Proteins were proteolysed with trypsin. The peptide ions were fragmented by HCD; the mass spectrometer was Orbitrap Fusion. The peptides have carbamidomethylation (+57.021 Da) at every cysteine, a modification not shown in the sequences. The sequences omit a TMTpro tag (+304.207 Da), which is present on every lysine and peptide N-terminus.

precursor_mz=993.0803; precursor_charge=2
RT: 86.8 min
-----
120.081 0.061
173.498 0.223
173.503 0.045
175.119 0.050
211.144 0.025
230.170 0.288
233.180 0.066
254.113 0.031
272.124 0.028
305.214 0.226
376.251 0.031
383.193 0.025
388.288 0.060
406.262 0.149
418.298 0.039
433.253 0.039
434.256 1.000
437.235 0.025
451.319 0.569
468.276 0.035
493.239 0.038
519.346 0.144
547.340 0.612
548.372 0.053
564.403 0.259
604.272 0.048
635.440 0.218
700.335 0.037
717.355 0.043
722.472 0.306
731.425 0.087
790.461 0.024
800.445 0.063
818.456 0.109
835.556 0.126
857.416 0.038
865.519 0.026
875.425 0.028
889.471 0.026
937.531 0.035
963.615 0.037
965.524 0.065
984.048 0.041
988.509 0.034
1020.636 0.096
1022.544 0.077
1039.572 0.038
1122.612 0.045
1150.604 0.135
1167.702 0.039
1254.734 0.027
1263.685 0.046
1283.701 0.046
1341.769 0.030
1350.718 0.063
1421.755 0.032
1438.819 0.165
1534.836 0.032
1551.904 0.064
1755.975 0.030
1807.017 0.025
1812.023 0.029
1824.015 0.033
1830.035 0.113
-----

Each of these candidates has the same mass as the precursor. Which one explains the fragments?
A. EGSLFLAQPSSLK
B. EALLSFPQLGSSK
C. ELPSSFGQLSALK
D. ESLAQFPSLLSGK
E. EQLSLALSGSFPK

C. Matching b and y ions: 6 for A, 4 for B, 23 for C, 4 for D and 5 for E.

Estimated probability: 99%
Matched peaks: 434.256: b1; 547.340: b2; 451.319: y1; 722.472: y4; 564.403: y2; 305.214: whole tag; 635.440: y3; 1438.819: y11; 406.262: a1; 519.346: a2; 1150.604: b8; 835.556: y5; 818.456: b5; 1020.636: y7; 731.425: b4; 1022.544: b7; 965.524: b6; 1551.904: y12; 800.445: b5-H2O; 1350.718: b10; 120.081: immonium F; 604.272: PSSFGQ internal; 1263.685: b9; 1122.612: a8; 1167.702: y8; 963.615: y6; 937.531: a6; 1421.755: b11; 1534.836: b12; 254.113: PSS-H2O internal; 1341.769: y10; 272.124: PSS internal; 1254.734: y9; 211.144: LP internal; 790.461: a5